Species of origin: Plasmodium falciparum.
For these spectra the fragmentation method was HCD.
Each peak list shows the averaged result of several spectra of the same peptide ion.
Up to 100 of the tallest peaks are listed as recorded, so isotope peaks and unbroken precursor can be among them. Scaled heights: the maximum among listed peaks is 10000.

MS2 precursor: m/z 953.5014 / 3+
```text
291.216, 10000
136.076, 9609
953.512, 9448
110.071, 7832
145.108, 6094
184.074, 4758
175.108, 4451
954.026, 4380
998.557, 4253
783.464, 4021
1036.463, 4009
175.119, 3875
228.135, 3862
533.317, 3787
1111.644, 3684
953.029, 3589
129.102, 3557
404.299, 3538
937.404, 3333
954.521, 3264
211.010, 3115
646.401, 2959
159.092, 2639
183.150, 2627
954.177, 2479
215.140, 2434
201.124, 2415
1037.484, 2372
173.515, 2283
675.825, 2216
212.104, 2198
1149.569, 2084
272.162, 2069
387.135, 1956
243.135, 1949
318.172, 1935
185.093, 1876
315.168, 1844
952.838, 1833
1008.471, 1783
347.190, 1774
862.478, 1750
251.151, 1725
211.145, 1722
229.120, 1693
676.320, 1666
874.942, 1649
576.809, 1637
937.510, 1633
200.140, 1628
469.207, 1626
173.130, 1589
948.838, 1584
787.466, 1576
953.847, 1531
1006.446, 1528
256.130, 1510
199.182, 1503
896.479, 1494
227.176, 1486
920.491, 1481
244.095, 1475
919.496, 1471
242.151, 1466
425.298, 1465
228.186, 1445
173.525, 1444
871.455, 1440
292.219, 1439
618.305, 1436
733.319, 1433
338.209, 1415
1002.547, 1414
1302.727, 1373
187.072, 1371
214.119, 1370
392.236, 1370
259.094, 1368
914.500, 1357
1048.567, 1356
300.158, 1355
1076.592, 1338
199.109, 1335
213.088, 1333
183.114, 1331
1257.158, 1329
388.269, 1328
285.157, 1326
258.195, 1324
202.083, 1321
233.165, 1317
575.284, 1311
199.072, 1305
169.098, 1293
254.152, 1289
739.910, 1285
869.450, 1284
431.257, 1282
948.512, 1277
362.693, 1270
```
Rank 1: [iTRAQ4plex]-MAPC[Carbamidomethyl]EFGVLNSLANVLSQHLNQK[iTRAQ4plex]
Est. probability: 99%
Modified residues: an iTRAQ 4-plex tag on the N-terminus, carbamidomethylation on C4 and an iTRAQ 4-plex tag on K23
Monoisotopic mass: 2857.4822 Da
Share of listed intensity explained: 36%
Bond coverage: 11 of 22
Order not shown by the fragments: M1-A2, P3-E5, F6-G7, N10-V15, S17-Q18, N21-Q22
Peak assignments:
y1 +K[iTRAQ4plex]	291.216
y3 +NQ	533.317
y4 +L	646.401
y5 +H	783.464
y5++	392.236
y7 +SQ	998.557
y8 +L	1111.644
b2 +[iTRAQ4plex]-MA	347.190
b5 +PC[Carbamidomethyl]E	733.319
b7 +FG	937.404
b8 +V	1036.463
b9 +L	1149.569
a8	1008.471
prec+++	953.512
int. SLA-H2O	254.152
int. SLA	272.162
int. ANV	285.157
int. LNS	315.168
int. PC[Carbamidomethyl]E	387.135
H immonium	110.071
intact tag	145.108
y1 iso1	292.219
prec+++ iso1	953.847
prec+++ iso2	954.177
prec+++ iso3	954.521